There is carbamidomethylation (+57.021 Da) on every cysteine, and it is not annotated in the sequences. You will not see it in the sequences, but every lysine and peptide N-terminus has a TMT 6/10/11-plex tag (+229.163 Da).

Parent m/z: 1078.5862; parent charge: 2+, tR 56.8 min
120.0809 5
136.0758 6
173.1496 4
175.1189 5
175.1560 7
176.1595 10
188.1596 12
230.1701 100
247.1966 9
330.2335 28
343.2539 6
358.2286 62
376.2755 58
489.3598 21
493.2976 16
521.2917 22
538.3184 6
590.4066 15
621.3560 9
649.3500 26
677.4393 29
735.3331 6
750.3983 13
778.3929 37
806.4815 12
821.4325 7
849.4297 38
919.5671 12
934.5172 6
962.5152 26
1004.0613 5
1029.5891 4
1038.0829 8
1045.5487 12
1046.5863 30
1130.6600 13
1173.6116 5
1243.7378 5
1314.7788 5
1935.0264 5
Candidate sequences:
- QYQEALM(+15.99)QLESTLK - almost certain
Modifications: oxidation on M7
Elemental formula: C89[13C]8H160N20[15N]2O30S
Calculated mass: 2155.1601 Da
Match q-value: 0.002
Protein's organism: Mus musculus
Order not fixed by the main ion series: M7-Q8
Peaks accounted for:
| m/z | ion |
|---|---|
| 136.0758 | immonium Y |
| 230.1701 | tag ion |
| 330.2335 | a1 |
| 358.2286 | b1 |
| 376.2755 | y1 |
| 489.3598 | y2 |
| 493.2976 | a2 |
| 521.2917 | b2 |
| 590.4066 | y3 |
| 621.3560 | a3 |
| 649.3500 | b3 |
| 677.4393 | y4 |
| 750.3983 | a4 |
| 778.3929 | b4 |
| 806.4815 | y5 |
| 821.4325 | a5 |
| 849.4297 | b5 |
| 919.5671 | y6 |
| 934.5172 | a6 |
| 962.5152 | b6 |
| 1045.5487 | b7-CH4SO |
| 1046.5863 | p-CH4SO 2+ |
| 1130.6600 | y8-CH4SO |
| 1173.6116 | b8-CH4SO |
| 1243.7378 | y9-CH4SO |
| 1314.7788 | y10-CH4SO |

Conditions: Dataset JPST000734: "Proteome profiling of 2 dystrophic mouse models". Sample: Mus musculus. Recorded for this sample: strain: C57BL/6 background; material: tibialis anterior muscle; health: mixed: healthy and Duchenne muscular dystrophy models; multiplexed genotypes: wild type, mdx, mdx52 (3 mice each); fraction: IEF fraction 51. The proteins had been digested by trypsin. Instrument: Q Exactive, HCD.